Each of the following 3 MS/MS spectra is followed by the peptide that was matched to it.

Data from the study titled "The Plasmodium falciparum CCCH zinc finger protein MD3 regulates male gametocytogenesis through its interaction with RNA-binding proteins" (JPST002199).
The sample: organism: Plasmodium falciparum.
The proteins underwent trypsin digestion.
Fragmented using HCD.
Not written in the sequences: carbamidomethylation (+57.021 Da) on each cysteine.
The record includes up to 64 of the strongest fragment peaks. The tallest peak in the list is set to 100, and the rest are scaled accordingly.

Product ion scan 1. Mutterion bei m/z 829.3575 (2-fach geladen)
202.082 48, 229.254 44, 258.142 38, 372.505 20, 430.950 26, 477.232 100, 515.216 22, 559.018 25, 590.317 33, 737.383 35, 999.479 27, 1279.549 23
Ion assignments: 477.23 is y4, 202.08 is b2, 258.14 is y2-H2O, 737.38 is y6, 590.32 is y5, 999.48 is y8
Leading candidate: SNNNNDDFFISNEK 90%
Error: -0.7 ppm
Measured neutral mass: 1656.700 Da

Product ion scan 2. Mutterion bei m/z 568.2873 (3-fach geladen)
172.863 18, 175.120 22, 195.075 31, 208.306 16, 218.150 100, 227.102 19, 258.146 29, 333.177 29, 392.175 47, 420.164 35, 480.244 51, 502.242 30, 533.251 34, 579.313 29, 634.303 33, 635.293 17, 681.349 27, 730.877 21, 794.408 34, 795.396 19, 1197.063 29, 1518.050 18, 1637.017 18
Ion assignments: 218.15 is y2, 480.24 is y4, 794.41 is y7, 502.24 is y9-NH3++, 579.31 is y5, 333.18 is y3, 681.35 is y12++, 730.88 is y13++, 227.10 is int(PE)
Leading candidate: NQVARNPENTVFDAK 99%
Error: -2.0 ppm
Measured neutral mass: 1701.840 Da

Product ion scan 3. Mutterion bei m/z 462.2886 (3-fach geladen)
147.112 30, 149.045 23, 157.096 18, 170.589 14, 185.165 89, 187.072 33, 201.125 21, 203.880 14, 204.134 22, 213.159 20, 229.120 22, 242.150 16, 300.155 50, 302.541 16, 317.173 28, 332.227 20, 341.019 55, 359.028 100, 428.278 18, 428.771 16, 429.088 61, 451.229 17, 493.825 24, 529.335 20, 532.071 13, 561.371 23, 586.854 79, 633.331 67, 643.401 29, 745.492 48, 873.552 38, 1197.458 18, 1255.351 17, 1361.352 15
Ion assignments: 185.17 is a2, 586.85 is y11++, 300.16 is int(LDA), 745.49 is y7, 873.55 is y8, 187.07 is int(DA), 147.11 is y1, 643.40 is y12++, 493.83 is y9++, 561.37 is y5, 229.12 is int(LD), 204.13 is y2, 201.13 is int(LD-CO), 529.34 is y10++, 213.16 is b2, 332.23 is y3, 428.28 is y8-H2O++, 428.77 is y8-NH3++, 242.15 is int(LQ)
Leading candidate: VLDALQAIKTKGK 99%
Error: -0.7 ppm
Measured neutral mass: 1383.844 Da